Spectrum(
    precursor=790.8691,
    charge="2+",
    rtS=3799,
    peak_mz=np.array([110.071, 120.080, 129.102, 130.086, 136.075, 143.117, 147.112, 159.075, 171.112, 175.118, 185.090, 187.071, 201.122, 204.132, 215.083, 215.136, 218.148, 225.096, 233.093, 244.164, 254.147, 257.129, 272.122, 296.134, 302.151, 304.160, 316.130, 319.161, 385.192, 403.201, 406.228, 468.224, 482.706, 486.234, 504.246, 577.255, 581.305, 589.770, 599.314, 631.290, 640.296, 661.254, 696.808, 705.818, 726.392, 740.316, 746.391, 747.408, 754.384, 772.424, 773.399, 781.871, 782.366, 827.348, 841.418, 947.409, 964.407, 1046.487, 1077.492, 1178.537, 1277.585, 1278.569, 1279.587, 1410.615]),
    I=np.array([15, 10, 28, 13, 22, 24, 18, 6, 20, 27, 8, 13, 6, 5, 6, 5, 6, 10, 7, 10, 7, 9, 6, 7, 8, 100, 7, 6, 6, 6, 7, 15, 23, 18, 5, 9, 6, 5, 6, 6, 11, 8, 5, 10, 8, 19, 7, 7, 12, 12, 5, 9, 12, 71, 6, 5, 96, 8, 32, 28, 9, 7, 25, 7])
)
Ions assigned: 175.118 is y1; 304.160 is y2; 577.255 is y5; 740.316 is y6; 827.348 is y7; 964.407 is y8; 482.706 is y8^2; 1077.492 is y9; 1178.537 is y10; 589.770 is y10^2; 1279.587 is y11; 640.296 is y11^2; 1410.615 is y12; 705.818 is y12^2; 171.112 is b2; 302.151 is b3; 403.201 is b4; 504.246 is b5; 754.384 is b7; 841.418 is b8; 1277.585 is b12; 631.290 is y11-H2O^2; 696.808 is y12-H2O^2; 385.192 is b4-H2O; 486.234 is b5-H2O; 599.314 is b6-H2O; 143.117 is a2; 726.392 is a7; 781.871 is precursor-H2O^2; 159.075 is internal-TG; 215.083 is internal-MT-H2O; 215.136 is internal-TI; 225.096 is internal-HS; 233.093 is internal-MT; 110.071 is Imm-H; 136.075 is Imm-Y; 782.366 is precursor-H2O^2 M+1
Call: GIMTTIHSYTGDQ[Deamidated]R (secure, 99%)
Theoretical neutral mass: 1579.7301 Da

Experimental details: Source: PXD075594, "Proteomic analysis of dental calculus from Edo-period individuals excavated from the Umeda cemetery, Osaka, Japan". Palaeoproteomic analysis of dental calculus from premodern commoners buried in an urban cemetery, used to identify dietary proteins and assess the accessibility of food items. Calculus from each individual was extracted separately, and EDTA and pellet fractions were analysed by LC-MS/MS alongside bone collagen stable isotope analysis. Recorded for this sample: organism: Homo sapiens; material: dental calculus (archaeological). Proteins were cut into peptides with trypsin. Acquired on Q Exactive Plus with HCD.